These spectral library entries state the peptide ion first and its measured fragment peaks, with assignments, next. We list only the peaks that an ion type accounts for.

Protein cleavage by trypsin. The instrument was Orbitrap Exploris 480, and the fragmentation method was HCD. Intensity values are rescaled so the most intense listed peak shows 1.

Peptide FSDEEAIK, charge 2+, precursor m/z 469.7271
120.081/1.000 (imm F),
129.102/0.648 (y1-H2O),
130.086/0.279 (y1-NH3),
147.113/0.336 (y1),
207.113/0.123 (a2),
260.197/0.146 (y2),
704.346/0.121 (y6),
791.379/0.215 (y7)
Conf.: 0.98

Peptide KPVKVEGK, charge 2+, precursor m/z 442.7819
129.102/0.571 (y1-H2O),
130.086/0.060 (y1-NH3),
147.113/0.086 (y1),
169.133/0.095 (int PV-CO),
186.124/0.042 (y2-H2O),
197.129/0.067 (int PV),
204.134/0.254 (y2),
208.145/0.025 (b2-H2O),
209.129/0.027 (b2-NH3),
226.155/0.056 (b2),
228.171/0.028 (int VK),
307.213/0.043 (b3-H2O),
315.166/0.052 (y3-H2O),
325.224/0.143 (b3),
333.177/0.081 (y3),
357.213/0.029 (int KVE),
378.734/0.300 (y7++),
424.292/0.152 (int PVKV),
432.245/0.162 (y4),
433.777/0.082 (prec-H2O++),
434.270/0.203 (prec-NH3++),
542.330/0.044 (y5-H2O),
552.389/0.029 (b5),
553.334/0.156 (int PVKVE),
560.340/0.232 (y5),
610.356/0.053 (int PVKVEG),
641.398/0.030 (y6-H2O),
659.408/0.215 (y6),
663.418/0.025 (b6-H2O),
664.409/0.024 (b6-NH3),
681.429/0.077 (b6),
738.451/0.155 (b7),
756.460/1.000 (y7)
Conf.: 0.99

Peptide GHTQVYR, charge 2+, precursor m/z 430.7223
110.071/0.643 (imm H),
158.092/0.092 (y1-NH3),
167.093/0.387 (a2),
175.119/0.376 (y1),
195.088/1.000 (b2),
230.114/0.110 (int TQ),
296.135/0.085 (b3),
321.155/0.110 (y2-NH3),
393.206/0.174 (y6-H2O++),
421.716/0.153 (prec-H2O++),
437.250/0.088 (y3),
565.310/0.372 (y4),
648.346/0.135 (y5-H2O),
666.357/0.888 (y5)
Conf.: 0.95

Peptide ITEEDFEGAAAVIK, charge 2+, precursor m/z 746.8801
120.081/0.351 (imm F),
129.102/0.125 (y1-H2O),
130.086/0.098 (y1-NH3),
147.113/0.274 (y1),
187.144/0.799 (a2),
197.128/0.713 (b2-H2O),
203.103/0.344 (int TE-CO),
213.087/0.168 (int TE-H2O),
215.139/0.548 (b2),
231.098/0.588 (int TE),
241.082/0.173 (int EE-H2O),
259.093/0.149 (int EE),
260.197/0.351 (y2),
271.140/0.107 (int GAAA),
326.171/0.407 (b3-H2O),
356.109/0.264 (int EED-H2O),
359.265/0.241 (y3),
360.140/0.211 (int TEE),
374.117/0.116 (int EED),
392.145/0.117 (int EDF),
430.302/0.299 (y4),
475.168/0.208 (int TEED),
501.339/0.299 (y5),
572.376/0.156 (y6),
629.398/1.000 (y7),
740.431/0.121 (y8-H2O),
758.440/0.644 (y8),
905.508/0.551 (y9),
1020.536/0.615 (y10),
1131.568/0.103 (y11-H2O),
1149.578/0.564 (y11),
1260.612/0.115 (y12-H2O),
1278.620/0.462 (y12),
1379.669/0.275 (y13)
Conf.: 0.99

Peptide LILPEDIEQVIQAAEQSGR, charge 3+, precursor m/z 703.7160
175.119/0.088 (y1),
199.181/0.558 (a2),
227.103/0.065 (int PE),
227.176/0.677 (b2),
232.141/0.077 (y2),
240.098/0.059 (int EQ-H2O),
242.150/0.123 (int IQ),
258.109/0.068 (int EQ),
319.173/0.141 (y3),
340.259/0.115 (b3),
342.130/0.295 (int PED),
414.701/0.166 (y8-H2O++),
447.231/0.239 (y4),
455.214/0.240 (int LPED),
576.273/0.349 (y5),
584.256/0.195 (int PEDIE),
647.310/0.696 (y6),
681.383/0.133 (b6),
712.314/0.319 (int PEDIEQ),
718.347/0.889 (y7),
794.465/0.118 (b7),
828.396/0.117 (y8-H2O),
829.380/0.277 (y8-NH3),
846.406/1.000 (y8),
923.510/0.103 (b8),
959.490/0.494 (y9),
1051.566/0.186 (b9),
1058.559/0.153 (y10),
1150.635/0.131 (b10),
1186.616/0.083 (y11),
1315.660/0.083 (y12)
Conf.: 0.90